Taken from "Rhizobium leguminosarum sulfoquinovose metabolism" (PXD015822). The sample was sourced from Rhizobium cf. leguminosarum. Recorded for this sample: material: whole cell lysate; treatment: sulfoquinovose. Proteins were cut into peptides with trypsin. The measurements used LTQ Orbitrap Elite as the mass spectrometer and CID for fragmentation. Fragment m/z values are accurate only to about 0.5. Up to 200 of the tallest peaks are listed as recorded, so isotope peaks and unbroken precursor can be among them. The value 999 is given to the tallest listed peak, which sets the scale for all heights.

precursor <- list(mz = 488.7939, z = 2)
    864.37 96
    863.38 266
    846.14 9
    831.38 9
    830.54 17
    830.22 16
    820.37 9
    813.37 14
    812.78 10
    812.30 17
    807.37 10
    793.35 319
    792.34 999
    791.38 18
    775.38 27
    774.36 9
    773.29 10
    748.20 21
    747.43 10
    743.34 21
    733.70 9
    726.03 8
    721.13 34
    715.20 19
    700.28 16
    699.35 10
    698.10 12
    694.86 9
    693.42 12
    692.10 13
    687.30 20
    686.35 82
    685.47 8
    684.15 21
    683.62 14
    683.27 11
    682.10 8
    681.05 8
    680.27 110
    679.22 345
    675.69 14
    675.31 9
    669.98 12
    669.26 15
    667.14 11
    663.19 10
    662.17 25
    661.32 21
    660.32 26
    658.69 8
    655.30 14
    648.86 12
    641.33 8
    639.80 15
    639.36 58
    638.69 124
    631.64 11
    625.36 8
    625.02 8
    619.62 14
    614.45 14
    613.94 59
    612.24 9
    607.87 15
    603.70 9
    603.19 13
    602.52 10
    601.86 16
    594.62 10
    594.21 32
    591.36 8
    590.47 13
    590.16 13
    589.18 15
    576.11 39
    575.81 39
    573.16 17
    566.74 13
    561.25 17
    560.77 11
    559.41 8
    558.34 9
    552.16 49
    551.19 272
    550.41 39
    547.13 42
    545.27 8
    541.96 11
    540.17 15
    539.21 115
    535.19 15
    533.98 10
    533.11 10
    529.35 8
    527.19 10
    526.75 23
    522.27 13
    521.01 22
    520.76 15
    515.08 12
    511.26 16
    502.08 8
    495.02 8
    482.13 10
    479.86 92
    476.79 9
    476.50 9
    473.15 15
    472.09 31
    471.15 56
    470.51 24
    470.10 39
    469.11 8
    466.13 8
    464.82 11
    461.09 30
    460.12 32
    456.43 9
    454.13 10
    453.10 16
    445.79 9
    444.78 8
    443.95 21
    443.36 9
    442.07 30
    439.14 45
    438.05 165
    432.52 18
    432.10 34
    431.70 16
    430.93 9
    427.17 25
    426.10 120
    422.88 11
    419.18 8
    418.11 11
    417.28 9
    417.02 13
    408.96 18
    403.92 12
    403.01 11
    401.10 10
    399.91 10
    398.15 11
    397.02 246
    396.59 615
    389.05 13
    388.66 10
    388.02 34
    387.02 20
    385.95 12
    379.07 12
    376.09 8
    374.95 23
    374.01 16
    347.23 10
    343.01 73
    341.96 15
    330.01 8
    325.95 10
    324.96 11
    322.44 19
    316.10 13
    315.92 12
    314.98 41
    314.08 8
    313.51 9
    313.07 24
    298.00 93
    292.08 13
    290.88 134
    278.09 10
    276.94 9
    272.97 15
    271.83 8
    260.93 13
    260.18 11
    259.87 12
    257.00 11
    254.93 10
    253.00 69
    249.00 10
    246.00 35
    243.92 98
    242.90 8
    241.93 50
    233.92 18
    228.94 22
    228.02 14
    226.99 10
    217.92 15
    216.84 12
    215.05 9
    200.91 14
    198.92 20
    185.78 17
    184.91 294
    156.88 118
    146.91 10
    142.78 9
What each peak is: 156.88 is a2, 184.91 is b2, 290.88 is y3, 298.00 is b3, 396.59 is y7^2+, 426.10 is b4, 427.17 is b4 13C, 432.10 is y8^2+, 438.05 is y4, 439.14 is y4 13C, 479.86 is p-H2O^2+, 539.21 is b5, 540.17 is b5 13C, 551.19 is y5, 552.16 is y5 13C, 662.17 is y6-NH3, 663.19 is y6-NH3 13C, 679.22 is y6, 680.27 is y6 13C, 686.35 is b6, 687.30 is b6 13C, 743.34 is b7, 775.38 is y7-NH3, 792.34 is y7, 793.35 is y7 13C, 863.38 is y8, 864.37 is y8 13C
Leading candidate: IALQIFGSK (confident, 99%)
Mods: none | Formula: C46H77N11O12 | Intensity explained: 59% | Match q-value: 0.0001 | Neutral mass: 975.573 Da | Residues the ladder does not order: S8-K9